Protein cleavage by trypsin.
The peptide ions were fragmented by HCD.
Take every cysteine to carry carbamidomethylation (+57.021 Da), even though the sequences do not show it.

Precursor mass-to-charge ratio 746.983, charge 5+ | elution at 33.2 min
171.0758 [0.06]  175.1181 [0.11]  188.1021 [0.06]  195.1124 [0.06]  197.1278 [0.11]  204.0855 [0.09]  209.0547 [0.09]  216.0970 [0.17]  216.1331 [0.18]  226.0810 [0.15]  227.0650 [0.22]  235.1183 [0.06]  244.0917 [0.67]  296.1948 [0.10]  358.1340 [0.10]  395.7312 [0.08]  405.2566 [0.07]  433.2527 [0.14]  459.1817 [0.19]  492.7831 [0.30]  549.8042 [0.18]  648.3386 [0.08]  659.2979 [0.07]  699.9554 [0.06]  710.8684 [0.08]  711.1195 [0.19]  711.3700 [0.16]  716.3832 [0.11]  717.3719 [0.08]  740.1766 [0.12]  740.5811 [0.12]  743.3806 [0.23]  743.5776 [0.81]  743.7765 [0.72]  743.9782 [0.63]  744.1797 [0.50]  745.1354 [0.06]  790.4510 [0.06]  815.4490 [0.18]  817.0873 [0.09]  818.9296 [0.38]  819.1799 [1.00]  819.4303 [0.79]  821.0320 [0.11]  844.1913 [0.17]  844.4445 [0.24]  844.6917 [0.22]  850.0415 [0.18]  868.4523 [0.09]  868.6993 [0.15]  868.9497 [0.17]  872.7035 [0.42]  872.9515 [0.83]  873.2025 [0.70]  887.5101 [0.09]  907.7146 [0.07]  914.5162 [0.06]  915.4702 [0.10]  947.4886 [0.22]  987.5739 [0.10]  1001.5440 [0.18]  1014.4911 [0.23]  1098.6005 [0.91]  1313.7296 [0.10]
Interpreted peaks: 175.1181 -> y1; 716.3832 -> y5; 815.4490 -> y6; 914.5162 -> y7; 1001.5440 -> y8; 1098.6005 -> y9; 549.8042 -> y9++; 1313.7296 -> y11; 947.4886 -> y27+++; 244.0917 -> b2; 358.1340 -> b3; 459.1817 -> b4; 226.0810 -> b2-H2O; 227.0650 -> b2-NH3; 216.0970 -> a2; 743.3806 -> parent-H2O^5; 743.5776 -> parent-NH3^5; 296.1948 -> int(PVV); 433.2527 -> int(PVVH); 743.7765 -> parent-NH3^5 isotope; 743.9782 -> parent-NH3^5 2nd isotope; 744.1797 -> parent-NH3^5 3rd isotope
Leading candidate: DQNTPVVHPPPTPGSCGHGGVVNISKPSVVQLNWR
Confidence: 90%
Could also be: none found
Elemental formula: C163H256N50O49S
Intensity explained: 44%
Backbone bonds with an ion: 11 of 34
Stretches of unproven order: D1-Q2, P5-H8, P9-I24, S25-K26, Q31-W34